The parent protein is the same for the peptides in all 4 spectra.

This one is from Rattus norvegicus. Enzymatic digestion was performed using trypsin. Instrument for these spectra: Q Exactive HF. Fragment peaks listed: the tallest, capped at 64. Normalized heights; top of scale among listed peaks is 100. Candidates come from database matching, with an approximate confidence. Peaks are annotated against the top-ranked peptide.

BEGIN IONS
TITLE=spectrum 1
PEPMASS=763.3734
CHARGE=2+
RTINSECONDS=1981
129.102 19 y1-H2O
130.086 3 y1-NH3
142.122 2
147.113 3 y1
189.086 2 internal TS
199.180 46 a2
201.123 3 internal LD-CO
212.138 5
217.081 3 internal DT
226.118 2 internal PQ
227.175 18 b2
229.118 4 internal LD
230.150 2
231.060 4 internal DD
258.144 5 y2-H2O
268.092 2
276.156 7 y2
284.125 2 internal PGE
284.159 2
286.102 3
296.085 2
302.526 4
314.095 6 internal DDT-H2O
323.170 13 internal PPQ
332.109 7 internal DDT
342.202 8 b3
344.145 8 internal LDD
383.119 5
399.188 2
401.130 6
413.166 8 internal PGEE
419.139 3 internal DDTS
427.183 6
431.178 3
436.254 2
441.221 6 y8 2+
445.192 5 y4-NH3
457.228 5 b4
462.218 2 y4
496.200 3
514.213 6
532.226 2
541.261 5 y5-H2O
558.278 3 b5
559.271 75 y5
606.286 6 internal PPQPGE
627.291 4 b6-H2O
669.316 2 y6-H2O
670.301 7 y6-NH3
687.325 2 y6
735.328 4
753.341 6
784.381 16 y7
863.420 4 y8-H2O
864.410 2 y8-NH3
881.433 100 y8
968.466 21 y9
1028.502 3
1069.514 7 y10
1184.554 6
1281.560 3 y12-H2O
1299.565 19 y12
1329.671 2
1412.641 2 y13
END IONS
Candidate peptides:
1) ILDDTSPPQPGEEK | 99%

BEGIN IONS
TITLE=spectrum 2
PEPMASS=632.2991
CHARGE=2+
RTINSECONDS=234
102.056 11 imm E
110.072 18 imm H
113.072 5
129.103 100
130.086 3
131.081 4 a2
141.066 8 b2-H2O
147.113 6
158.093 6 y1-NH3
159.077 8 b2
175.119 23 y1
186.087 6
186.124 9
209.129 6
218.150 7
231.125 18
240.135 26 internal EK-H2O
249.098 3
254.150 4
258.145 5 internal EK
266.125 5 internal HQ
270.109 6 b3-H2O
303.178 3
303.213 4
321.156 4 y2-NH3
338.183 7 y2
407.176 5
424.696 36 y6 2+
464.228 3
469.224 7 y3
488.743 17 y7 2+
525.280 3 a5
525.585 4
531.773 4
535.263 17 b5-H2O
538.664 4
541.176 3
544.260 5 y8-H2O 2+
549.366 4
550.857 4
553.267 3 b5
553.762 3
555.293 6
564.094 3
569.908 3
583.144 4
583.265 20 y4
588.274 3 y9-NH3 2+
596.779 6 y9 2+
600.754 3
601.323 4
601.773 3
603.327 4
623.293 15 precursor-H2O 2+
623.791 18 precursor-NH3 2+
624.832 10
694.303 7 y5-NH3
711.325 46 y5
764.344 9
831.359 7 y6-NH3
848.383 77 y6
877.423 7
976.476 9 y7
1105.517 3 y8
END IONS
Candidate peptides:
1) ASEKHQNMYR | 99%

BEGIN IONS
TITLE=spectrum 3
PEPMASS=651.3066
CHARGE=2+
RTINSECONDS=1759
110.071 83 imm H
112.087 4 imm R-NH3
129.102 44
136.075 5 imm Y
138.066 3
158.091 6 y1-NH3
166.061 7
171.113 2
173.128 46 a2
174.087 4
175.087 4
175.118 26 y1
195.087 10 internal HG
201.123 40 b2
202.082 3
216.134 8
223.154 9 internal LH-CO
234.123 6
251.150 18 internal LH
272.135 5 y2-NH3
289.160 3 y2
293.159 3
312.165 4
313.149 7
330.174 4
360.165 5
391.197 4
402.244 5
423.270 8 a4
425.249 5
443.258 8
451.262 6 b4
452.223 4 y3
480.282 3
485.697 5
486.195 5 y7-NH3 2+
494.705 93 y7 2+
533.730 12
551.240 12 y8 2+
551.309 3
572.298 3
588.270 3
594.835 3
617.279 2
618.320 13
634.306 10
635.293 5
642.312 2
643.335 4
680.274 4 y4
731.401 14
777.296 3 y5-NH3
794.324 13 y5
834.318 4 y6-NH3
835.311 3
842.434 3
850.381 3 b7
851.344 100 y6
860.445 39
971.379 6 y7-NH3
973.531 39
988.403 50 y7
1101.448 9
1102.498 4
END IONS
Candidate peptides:
1) SLLHGNC[Nethylmaleimide]YNR | 99%

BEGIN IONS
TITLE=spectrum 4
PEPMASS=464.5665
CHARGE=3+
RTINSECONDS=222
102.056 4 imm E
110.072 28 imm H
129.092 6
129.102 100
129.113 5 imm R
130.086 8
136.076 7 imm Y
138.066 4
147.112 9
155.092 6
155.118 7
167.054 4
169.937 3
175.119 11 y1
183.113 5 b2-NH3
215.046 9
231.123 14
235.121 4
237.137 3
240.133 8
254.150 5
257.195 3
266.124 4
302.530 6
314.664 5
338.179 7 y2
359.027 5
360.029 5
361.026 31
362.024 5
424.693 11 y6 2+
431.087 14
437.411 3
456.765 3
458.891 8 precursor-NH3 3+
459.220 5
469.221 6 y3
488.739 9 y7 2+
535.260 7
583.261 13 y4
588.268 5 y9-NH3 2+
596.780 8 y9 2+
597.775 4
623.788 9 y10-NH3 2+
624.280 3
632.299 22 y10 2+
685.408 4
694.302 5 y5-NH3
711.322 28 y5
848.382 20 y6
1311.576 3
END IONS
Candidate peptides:
1) KASEKHQNMYR | 99%

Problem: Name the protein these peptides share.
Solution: Carnitine O-palmitoyltransferase 1, muscle isoform (Cpt1b, Q63704).

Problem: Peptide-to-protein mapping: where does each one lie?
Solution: ILDDTSPPQPGEEK (367-380), SLLHGNCYNR (442-451), KASEKHQNMYR (635-645), ASEKHQNMYR (636-645).

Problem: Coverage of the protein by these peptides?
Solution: Out of 772 residues, 35; that is 5%.